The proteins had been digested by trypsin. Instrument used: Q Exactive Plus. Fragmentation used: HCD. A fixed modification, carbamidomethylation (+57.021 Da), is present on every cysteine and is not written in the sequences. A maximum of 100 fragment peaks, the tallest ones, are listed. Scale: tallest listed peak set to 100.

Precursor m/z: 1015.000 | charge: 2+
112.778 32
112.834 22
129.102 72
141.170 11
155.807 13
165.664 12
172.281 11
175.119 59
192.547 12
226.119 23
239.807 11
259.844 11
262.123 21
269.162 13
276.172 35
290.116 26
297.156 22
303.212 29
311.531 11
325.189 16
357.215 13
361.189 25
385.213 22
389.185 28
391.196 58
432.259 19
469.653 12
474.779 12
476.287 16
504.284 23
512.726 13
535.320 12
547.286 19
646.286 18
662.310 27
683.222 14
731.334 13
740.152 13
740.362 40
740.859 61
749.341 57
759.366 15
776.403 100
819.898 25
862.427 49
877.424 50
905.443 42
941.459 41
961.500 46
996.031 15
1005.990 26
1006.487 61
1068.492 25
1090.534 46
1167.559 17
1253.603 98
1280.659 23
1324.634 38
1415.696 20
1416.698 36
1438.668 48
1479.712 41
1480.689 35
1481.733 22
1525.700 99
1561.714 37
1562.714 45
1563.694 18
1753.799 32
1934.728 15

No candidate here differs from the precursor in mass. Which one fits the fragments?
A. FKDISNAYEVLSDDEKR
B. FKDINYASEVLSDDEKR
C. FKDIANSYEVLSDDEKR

A

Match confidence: firm
What each peak is: 776.403 -> b7; 1525.700 -> y13; 1253.603 -> y10; 1006.487 -> parent-NH3++; 175.119 -> y1; 391.196 -> b3; 749.341 -> y6; 877.424 -> y15++; 862.427 -> y7; 1438.668 -> y12; 961.500 -> y8; 1090.534 -> y9; 941.459 -> y16++; 1324.634 -> y11; 276.172 -> b2; 1753.799 -> y15; 303.212 -> y2; 662.310 -> y5; 1005.990 -> parent-H2O++; 819.898 -> y14++; 1068.492 -> b9; 1280.659 -> b11; 504.284 -> b4; 547.286 -> y4; 432.259 -> y3; 1167.559 -> b10; 476.287 -> a4; 759.366 -> b7-NH3; 357.215 -> internal KDI; 731.334 -> y6-H2O